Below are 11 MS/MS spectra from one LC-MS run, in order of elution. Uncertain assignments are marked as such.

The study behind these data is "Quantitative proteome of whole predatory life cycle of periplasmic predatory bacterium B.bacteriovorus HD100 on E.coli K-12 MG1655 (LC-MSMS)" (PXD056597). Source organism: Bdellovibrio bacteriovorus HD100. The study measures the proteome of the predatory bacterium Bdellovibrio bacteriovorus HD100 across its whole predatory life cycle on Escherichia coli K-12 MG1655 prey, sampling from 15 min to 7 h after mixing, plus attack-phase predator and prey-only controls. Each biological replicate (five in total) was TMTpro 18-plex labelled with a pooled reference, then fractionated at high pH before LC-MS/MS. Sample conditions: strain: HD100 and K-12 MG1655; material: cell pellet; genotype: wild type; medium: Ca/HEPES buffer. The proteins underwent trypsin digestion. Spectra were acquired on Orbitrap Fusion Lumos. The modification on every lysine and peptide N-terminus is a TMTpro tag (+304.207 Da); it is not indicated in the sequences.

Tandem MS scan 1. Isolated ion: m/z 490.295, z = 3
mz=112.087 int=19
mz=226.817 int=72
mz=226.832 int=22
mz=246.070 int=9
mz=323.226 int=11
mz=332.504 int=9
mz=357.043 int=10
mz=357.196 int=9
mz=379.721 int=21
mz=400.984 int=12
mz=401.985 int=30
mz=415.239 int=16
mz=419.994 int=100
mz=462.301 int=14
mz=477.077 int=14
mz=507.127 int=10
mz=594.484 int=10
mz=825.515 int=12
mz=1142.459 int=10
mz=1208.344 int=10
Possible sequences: no peptide assigned

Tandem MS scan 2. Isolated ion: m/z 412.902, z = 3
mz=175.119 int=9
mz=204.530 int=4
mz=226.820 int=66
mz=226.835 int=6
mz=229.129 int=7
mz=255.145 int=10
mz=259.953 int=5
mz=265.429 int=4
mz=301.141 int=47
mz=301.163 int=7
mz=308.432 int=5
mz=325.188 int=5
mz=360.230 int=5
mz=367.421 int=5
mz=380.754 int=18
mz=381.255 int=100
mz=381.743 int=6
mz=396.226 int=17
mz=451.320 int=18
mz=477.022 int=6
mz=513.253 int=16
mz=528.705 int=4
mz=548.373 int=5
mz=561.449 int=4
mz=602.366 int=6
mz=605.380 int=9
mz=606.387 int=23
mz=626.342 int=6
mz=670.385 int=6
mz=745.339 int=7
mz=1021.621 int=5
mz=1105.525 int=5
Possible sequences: unidentified

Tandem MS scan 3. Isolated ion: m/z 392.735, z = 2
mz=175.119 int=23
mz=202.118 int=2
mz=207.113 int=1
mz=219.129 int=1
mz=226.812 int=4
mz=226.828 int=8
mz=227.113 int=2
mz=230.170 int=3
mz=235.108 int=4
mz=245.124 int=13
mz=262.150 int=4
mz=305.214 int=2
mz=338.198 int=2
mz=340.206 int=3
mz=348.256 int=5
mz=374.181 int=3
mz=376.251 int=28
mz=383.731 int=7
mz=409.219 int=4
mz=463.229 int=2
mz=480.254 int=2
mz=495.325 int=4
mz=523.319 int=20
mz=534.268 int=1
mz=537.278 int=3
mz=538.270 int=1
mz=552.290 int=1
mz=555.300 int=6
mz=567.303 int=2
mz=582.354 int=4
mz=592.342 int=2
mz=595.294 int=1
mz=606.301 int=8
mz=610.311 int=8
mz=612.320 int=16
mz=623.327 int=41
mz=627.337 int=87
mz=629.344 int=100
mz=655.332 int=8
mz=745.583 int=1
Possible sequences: unknown

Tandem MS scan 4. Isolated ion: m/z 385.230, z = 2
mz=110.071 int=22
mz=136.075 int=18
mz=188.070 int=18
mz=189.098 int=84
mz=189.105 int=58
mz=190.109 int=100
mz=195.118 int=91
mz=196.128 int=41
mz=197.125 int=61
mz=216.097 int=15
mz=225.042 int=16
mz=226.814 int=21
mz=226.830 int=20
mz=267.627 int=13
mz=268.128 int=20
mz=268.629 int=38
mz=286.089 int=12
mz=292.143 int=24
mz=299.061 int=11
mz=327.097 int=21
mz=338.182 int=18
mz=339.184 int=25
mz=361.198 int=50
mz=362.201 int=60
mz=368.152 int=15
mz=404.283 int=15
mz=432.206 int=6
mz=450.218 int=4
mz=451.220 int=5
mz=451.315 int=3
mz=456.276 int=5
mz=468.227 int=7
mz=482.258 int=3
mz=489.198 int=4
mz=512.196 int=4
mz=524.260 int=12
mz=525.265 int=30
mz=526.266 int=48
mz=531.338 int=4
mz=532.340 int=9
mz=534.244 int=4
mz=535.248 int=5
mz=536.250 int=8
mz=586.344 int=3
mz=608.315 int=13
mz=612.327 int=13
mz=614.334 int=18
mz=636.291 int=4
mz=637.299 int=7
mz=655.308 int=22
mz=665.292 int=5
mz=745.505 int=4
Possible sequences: none found

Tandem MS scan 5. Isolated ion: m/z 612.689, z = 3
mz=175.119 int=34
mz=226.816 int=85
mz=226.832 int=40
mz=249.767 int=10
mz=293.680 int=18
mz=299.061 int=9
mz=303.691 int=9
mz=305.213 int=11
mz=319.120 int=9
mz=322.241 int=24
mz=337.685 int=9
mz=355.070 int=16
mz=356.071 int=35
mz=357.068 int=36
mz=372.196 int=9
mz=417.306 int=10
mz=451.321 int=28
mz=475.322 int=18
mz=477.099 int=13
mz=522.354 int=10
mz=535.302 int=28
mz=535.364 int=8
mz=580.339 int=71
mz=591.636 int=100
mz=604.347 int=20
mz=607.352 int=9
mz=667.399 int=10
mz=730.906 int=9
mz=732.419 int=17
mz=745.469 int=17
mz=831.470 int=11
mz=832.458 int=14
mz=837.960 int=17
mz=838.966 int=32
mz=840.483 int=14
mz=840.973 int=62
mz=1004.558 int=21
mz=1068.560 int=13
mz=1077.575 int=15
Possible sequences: not identified

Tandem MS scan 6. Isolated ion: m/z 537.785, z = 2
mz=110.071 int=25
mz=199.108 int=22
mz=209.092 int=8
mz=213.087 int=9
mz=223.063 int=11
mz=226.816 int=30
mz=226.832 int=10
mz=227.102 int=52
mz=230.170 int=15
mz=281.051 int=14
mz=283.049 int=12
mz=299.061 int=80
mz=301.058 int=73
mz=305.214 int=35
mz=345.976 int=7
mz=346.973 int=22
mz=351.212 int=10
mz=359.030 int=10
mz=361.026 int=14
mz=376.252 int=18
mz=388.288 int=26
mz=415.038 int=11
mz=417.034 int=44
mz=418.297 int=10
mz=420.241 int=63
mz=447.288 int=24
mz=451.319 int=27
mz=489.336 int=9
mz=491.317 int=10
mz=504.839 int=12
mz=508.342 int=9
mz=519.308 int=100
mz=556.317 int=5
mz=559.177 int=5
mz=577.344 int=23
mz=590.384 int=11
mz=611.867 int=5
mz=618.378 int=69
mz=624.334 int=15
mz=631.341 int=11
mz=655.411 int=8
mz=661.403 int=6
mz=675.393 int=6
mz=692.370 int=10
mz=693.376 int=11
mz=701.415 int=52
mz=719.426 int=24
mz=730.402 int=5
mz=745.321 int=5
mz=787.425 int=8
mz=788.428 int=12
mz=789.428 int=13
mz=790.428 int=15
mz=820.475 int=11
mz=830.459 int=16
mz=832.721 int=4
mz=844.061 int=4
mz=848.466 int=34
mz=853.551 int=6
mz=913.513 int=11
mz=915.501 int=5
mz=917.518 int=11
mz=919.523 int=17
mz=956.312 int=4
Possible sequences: unassigned

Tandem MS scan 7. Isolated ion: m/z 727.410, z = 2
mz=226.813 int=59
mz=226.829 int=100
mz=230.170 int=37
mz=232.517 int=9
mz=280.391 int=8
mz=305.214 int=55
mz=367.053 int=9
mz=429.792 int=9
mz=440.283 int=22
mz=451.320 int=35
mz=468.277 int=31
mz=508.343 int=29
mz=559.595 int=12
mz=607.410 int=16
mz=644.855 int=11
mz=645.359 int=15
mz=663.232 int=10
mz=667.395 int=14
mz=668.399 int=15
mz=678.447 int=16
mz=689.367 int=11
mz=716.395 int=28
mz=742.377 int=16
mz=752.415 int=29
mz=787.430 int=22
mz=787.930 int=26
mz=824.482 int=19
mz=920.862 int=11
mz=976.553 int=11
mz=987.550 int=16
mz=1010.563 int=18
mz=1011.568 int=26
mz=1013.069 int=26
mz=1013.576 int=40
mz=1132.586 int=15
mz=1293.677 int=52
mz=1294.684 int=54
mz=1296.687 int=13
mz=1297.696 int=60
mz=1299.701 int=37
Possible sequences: unknown

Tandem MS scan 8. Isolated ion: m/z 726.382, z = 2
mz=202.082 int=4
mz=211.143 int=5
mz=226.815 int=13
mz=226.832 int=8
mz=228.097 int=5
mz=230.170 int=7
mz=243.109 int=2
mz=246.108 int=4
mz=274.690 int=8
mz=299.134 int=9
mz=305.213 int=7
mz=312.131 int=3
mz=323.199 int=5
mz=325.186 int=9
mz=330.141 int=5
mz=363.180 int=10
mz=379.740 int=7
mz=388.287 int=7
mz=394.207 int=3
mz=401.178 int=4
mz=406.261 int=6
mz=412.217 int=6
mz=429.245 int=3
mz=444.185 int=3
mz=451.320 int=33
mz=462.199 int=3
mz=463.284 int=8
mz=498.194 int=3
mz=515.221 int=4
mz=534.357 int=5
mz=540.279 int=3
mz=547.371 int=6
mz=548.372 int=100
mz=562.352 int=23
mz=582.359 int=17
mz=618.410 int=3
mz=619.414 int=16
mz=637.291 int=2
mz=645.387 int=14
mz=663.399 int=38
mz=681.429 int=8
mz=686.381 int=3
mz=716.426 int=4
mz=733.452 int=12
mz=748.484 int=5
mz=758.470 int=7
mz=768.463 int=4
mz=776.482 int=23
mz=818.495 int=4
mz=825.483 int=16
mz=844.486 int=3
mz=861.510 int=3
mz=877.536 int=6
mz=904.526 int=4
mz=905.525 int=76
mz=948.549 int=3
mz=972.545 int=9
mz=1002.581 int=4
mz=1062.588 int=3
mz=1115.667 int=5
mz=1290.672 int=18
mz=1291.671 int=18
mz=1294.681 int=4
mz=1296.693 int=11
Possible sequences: none found

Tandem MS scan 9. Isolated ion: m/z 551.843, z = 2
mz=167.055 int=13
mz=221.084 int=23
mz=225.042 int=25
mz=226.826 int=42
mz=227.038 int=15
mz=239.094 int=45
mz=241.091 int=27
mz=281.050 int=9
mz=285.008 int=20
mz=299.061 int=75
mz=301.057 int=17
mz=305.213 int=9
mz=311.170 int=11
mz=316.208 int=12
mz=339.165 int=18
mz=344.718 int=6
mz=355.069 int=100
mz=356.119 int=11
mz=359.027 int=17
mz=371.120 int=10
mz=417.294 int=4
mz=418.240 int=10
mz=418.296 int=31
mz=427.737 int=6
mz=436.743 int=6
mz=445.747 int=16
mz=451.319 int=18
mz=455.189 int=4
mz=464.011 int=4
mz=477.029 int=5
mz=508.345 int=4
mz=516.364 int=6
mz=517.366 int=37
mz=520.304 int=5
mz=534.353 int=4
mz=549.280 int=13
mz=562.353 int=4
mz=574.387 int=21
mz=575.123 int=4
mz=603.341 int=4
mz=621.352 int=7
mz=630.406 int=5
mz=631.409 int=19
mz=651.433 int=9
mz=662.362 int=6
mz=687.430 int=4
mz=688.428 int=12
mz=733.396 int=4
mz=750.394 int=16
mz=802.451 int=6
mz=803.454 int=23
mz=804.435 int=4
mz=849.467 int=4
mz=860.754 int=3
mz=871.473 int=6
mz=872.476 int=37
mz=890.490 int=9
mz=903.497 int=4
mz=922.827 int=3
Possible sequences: no peptide assigned

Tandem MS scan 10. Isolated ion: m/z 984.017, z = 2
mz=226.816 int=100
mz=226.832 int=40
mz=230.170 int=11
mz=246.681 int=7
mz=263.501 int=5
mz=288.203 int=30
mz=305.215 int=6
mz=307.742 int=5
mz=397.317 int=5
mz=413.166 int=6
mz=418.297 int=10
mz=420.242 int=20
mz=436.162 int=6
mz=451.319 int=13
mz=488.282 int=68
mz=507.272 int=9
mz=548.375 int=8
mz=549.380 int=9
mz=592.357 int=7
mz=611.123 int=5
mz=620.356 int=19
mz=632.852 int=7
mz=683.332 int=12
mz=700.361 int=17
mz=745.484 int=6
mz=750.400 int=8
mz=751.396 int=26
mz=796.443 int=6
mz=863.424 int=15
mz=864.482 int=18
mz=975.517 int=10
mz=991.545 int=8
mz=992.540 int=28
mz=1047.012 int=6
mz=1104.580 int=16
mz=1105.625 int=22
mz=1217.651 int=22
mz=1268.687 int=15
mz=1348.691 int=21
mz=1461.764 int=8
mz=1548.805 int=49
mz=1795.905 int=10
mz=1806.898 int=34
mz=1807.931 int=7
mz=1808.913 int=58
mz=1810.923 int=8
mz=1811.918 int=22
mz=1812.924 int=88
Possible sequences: unidentified
Part of the spectrum fits: DSLMLQLYPDAELR [z=2] - y(2) 288.20, y(4) 488.28, b(2) 507.27, b(3) 620.36, y(6) 700.36, b(4) 751.40, y(7) 863.42, b(5) 864.48, b(6) 992.54, b(7) 1105.63, y(10) 1217.65, b(8) 1268.69, y(11) 1348.69, y(13) 1548.81

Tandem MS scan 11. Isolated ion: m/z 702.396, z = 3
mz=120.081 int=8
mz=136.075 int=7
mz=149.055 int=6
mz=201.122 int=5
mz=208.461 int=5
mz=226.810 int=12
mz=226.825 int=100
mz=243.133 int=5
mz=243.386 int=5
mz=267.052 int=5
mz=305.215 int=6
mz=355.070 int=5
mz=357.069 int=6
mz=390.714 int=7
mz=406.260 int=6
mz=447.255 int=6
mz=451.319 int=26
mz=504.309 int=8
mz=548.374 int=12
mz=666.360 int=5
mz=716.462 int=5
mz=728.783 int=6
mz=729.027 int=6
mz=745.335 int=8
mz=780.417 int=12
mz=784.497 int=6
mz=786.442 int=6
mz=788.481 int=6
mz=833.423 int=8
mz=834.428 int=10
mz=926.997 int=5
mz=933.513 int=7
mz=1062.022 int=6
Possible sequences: none found